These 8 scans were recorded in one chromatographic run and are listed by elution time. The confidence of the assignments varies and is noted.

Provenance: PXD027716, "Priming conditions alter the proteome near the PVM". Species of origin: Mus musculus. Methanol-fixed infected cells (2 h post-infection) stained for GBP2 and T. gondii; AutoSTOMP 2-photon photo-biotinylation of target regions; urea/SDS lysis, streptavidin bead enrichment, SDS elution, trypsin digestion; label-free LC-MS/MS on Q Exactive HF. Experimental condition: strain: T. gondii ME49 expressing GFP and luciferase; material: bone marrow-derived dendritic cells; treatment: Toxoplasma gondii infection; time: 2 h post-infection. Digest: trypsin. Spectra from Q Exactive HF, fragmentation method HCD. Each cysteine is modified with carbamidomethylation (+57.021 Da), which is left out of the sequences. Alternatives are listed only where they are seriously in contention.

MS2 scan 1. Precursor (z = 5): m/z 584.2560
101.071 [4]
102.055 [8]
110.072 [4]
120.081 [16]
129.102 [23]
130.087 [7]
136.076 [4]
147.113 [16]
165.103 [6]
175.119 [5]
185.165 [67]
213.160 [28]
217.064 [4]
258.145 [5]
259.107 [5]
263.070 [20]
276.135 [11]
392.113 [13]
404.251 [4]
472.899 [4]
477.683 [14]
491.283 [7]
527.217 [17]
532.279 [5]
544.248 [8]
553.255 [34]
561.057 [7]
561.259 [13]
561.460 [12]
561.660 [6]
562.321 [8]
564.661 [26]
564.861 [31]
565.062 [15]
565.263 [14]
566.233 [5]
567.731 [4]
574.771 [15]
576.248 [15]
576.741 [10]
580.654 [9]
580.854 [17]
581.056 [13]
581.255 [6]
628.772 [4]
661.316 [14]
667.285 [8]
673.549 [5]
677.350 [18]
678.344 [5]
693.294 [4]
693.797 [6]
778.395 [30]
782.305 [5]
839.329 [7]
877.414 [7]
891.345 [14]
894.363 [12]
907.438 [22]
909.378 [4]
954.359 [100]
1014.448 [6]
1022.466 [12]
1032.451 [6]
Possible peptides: no confident match
A peptide near this m/z would explain some peaks: M(+15.99)DETDASSAVK, charge 2, m/z 585.25; its peaks: y1 147.113, b2 263.070, b3 392.113, y4 404.251, y5 491.283, y6 562.321, y7 677.350, y8 778.395, y9 907.438, y10 1022.466

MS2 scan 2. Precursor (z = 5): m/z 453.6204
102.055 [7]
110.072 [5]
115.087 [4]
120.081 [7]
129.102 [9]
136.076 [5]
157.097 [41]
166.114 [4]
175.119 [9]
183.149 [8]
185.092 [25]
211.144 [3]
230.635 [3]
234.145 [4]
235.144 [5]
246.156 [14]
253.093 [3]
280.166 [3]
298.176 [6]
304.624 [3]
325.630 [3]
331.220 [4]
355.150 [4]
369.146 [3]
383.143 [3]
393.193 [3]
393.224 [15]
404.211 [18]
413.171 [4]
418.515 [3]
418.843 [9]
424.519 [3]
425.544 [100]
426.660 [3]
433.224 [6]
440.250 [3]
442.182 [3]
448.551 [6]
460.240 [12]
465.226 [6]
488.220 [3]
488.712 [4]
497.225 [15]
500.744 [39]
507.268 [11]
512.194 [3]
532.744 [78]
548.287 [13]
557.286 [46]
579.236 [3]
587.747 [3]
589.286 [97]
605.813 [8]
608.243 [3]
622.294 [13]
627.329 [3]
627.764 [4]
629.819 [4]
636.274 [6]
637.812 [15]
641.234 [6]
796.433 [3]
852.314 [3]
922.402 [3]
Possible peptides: no confident match

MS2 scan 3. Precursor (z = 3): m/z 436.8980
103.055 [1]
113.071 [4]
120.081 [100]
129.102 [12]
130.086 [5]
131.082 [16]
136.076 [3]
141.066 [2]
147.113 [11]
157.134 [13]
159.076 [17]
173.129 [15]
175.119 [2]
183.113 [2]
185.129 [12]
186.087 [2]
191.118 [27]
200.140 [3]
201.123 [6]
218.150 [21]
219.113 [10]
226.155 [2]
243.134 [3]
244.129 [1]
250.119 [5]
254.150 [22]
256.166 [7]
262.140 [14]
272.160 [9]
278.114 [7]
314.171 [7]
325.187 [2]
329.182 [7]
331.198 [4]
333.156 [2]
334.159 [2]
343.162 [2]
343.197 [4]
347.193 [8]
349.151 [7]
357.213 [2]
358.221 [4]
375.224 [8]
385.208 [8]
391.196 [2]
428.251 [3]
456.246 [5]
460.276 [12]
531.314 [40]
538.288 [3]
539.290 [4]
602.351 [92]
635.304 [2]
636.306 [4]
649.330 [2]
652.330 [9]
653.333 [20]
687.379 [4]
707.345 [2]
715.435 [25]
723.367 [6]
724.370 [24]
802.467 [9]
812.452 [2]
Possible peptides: unknown
A peptide near this m/z would explain some peaks: ASIAALEAK, charge 2, m/z 437.26; its peaks: y1 147.113, b2 159.076, y2 218.150, b3 272.160, b4 343.197, y3 347.193, y4 460.276, y5 531.314, y6 602.351, y7 715.435, y8 802.467

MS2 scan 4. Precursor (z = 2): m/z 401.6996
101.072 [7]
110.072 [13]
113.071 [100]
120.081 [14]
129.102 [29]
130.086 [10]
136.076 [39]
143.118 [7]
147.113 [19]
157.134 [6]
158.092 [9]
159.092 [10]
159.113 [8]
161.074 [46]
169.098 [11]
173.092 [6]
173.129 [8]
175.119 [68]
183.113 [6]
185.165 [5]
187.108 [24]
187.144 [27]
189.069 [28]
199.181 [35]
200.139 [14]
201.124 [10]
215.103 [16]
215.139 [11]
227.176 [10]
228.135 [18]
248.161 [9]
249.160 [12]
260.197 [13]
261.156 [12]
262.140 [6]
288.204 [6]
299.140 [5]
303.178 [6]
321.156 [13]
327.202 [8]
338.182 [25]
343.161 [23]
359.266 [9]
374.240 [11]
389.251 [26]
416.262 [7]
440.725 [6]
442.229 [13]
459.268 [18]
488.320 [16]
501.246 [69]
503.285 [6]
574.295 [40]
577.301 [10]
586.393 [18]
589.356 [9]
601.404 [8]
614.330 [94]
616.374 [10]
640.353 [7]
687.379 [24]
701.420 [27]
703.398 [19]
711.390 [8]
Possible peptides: unassigned

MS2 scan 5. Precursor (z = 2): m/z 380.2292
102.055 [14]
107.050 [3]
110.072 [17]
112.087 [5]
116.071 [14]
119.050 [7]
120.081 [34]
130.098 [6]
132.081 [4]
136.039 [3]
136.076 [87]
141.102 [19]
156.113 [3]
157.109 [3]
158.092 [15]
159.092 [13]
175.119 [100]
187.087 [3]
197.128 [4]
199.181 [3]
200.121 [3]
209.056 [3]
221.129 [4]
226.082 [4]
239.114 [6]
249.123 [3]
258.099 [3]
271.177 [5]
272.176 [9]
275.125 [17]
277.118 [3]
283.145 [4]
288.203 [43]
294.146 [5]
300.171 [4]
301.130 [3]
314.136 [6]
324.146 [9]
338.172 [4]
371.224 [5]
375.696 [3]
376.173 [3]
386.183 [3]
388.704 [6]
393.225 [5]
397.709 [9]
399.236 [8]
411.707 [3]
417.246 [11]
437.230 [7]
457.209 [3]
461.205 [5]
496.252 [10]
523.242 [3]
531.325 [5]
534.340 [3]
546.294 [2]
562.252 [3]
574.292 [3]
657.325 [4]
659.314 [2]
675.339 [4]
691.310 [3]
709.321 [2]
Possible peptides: no reliable match

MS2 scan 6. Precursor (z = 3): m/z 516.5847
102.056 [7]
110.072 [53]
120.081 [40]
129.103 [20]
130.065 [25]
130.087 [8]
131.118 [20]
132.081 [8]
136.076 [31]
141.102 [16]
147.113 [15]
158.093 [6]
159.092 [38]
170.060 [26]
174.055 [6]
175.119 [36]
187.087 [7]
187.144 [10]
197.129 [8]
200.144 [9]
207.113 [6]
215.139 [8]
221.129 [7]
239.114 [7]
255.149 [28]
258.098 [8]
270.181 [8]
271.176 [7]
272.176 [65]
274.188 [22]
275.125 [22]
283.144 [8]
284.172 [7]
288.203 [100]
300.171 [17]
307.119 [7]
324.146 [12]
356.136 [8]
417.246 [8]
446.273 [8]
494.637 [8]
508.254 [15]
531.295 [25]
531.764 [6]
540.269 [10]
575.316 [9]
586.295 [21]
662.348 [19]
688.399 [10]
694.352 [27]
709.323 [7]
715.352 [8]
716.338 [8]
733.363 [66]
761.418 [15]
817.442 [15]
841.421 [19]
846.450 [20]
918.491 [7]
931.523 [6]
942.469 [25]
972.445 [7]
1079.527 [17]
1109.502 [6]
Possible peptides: not identified

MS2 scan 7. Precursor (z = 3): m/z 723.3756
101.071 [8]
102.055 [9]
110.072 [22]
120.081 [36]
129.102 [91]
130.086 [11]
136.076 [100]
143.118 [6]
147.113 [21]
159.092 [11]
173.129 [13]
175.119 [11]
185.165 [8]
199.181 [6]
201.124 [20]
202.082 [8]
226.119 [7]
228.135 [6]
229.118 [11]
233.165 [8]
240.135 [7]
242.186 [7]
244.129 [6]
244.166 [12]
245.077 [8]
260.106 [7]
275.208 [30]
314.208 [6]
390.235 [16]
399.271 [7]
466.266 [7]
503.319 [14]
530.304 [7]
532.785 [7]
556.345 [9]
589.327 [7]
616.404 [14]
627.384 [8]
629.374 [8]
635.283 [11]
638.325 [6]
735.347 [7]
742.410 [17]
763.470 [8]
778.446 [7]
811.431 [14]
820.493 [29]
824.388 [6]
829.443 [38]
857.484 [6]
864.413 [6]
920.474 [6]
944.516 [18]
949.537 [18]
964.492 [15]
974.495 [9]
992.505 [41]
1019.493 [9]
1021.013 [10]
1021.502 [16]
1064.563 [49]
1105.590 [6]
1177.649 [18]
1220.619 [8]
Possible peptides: no peptide assigned

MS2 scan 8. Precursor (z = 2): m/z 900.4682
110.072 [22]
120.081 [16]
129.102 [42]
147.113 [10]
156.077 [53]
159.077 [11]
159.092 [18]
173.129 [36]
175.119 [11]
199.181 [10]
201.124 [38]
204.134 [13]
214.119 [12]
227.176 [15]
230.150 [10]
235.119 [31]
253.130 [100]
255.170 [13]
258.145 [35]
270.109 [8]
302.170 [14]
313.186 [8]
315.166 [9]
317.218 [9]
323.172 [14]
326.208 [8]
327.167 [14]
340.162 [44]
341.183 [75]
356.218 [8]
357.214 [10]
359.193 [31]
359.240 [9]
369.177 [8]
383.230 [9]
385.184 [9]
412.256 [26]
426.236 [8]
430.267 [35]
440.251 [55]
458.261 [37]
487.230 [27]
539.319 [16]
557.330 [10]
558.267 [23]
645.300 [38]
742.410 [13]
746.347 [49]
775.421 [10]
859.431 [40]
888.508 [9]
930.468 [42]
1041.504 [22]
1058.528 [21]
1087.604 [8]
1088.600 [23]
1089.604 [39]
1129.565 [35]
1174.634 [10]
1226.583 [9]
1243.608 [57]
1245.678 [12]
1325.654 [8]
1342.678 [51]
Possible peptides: no peptide assigned
A peptide near this m/z would explain some peaks: KLPLTALAQNM(+15.99)QEASAQLEESLLGK, charge 3, m/z 900.48; its peaks: y1 147.113, y2 204.134, y3 317.218, y7 775.421, y8 888.508, y10 1087.604, y11 1174.634